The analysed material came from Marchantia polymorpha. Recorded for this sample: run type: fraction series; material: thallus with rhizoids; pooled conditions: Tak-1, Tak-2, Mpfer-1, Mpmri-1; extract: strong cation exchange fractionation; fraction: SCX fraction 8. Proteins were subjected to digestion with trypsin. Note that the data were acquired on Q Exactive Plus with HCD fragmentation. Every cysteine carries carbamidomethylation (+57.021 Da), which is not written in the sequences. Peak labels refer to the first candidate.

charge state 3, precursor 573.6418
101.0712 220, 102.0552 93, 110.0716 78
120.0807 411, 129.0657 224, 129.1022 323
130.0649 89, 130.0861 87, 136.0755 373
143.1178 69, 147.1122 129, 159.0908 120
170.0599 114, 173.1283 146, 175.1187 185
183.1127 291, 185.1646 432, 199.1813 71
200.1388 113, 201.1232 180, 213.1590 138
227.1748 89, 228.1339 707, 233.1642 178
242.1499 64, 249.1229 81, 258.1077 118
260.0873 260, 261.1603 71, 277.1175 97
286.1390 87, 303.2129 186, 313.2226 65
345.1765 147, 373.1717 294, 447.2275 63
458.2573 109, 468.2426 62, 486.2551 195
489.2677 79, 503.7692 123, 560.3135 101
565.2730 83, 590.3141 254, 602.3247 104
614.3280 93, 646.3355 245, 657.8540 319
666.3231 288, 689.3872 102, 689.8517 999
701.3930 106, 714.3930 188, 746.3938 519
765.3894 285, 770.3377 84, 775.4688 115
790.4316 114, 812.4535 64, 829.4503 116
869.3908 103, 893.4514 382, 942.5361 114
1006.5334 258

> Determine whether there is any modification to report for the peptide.
Yes. Present: oxidation on M13.

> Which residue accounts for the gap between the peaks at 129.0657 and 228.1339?
That is a gap of 99.0682, so it matches valine (V) (residue mass 99.0684).

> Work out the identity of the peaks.
a2 (101.0712); b2 (129.0657); y1-H2O (129.1022); y1-NH3 (130.0861); y1 (147.1122); IS-CO internal (173.1283); IS-H2O internal (183.1127); VI-CO internal (185.1646); IL-CO internal (199.1813); a3 (200.1388); IS internal (201.1232); VI internal (213.1590); IL internal (227.1748); b3 (228.1339); LQ internal (242.1499); SGD internal (260.0873); GDI internal (286.1390); y2 (303.2129); ISGD internal (373.1717); y7 2+ (447.2275); y8 2+ (503.7692); y9 2+ (560.3135); y4 (565.2730); y5-CH4SO (602.3247); y11 2+ (646.3355); y12-CH4SO 2+ (657.8540); y5 (666.3231); y12 2+ (689.8517); y6-CH4SO (701.3930); y13-CH4SO 2+ (714.3930); y13 2+ (746.3938); y6 (765.3894); y7-CH4SO (829.4503); y7 (893.4514); y8-CH4SO (942.5361); y8 (1006.5334)

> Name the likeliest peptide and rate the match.
#1 GAVISGDILQVTM(ox)DRK (0.99)